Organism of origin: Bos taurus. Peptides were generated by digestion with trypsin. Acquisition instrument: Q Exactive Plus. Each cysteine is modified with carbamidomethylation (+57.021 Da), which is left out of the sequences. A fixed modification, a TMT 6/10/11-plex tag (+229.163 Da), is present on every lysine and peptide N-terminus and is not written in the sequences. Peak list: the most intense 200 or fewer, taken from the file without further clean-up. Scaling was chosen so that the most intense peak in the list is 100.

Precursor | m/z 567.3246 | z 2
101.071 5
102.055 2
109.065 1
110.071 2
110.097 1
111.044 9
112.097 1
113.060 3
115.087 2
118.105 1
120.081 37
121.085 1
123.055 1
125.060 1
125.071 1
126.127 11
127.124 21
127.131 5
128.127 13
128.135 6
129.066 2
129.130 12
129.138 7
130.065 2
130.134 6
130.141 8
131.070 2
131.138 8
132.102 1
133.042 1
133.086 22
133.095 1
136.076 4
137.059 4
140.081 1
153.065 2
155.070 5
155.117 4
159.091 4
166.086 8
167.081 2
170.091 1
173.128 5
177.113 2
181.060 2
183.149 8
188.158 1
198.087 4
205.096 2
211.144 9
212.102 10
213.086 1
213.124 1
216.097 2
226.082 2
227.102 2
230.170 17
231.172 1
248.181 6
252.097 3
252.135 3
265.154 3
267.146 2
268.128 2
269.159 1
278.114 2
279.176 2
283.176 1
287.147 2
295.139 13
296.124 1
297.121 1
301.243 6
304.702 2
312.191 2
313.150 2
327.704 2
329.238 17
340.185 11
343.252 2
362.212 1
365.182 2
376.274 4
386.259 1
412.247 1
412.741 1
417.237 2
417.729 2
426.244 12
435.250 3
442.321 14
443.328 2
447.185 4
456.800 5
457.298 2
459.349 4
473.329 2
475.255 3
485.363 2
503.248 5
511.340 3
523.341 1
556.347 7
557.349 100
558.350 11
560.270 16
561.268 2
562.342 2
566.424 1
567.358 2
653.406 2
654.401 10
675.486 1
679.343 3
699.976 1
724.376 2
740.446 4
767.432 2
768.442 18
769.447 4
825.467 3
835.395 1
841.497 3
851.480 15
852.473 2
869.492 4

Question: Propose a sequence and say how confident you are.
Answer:
* VLDPNTVF [0.99]

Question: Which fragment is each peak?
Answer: 166.086 (y1); 265.154 (y2); 329.238 (b1); 442.321 (b2); 557.349 (b3); 654.401 (b4); 768.442 (b5); 869.492 (b6); 560.270 (y5-NH3); 851.480 (b6-H2O); 301.243 (a1); 740.446 (a5); 841.497 (a6); 198.087 (internal NT-H2O); 212.102 (internal PN); 213.086 (internal DP); 216.097 (internal NT); 295.139 (internal PNT-H2O); 313.150 (internal PNT); 120.081 (immonium F); 230.170 (tag ion); 126.127 (tag reporter); 127.124 (tag reporter); 127.131 (tag reporter); 128.127 (tag reporter); 128.135 (tag reporter); 129.130 (tag reporter); 129.138 (tag reporter); 130.134 (tag reporter); 130.141 (tag reporter); 131.138 (tag reporter); 121.085 (immonium F iso1); 231.172 (tag ion iso1); 443.328 (b2 iso1); 558.350 (b3 iso1); 561.268 (y5-NH3 iso1); 769.447 (b5 iso1)

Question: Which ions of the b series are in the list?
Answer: b1, b2, b3, b4, b5 and b6.